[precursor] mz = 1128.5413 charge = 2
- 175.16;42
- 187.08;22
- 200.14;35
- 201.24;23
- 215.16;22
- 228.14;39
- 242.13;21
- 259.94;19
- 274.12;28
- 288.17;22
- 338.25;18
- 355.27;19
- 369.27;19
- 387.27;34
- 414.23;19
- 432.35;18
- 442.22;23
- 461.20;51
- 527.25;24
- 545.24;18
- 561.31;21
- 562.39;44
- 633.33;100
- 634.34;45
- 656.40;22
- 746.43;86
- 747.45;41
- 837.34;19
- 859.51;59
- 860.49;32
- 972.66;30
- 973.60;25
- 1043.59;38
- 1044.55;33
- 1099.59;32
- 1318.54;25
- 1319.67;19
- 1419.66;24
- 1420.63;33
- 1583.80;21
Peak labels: y1 (175.16); a2 (187.08); b2 (215.16); y2-H2O (228.14); b4-H2O (369.27); b4 (387.27); y5 (461.20); b6-H2O (527.25); b6 (545.24); y6 (562.39); y7 (633.33); y7+i (634.34); b7-H2O (656.40); y8 (746.43); y8+i (747.45); b8 (837.34); y9 (859.51); y9+i (860.49); y10 (972.66); y11 (1043.59); y13 (1318.54); y13+i (1319.67); y14 (1419.66)
Call: LTGDSAEYTC[+57.0215]DALIIATGASAR
Reliability: 99%
Next best: none close
Chemical formula: C94H154N26O36S; Calculated mass: 2255.0740 Da; Matched intensity: 67%; Neutral mass: 2255.068 Da; Residues whose order the peaks leave open: L1-T2, G3-D4, S5-A6, E7-Y8, C10-D11, G18-A21

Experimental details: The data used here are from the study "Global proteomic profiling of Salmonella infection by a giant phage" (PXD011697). Sample details: organism: Salmonella enterica serovar Typhimurium; material: cells; medium: M9CA medium with glucose. Proteolysis was carried out with trypsin. MS/MS acquired on Orbitrap Fusion Lumos. Fragment m/z values are accurate only to about 0.5.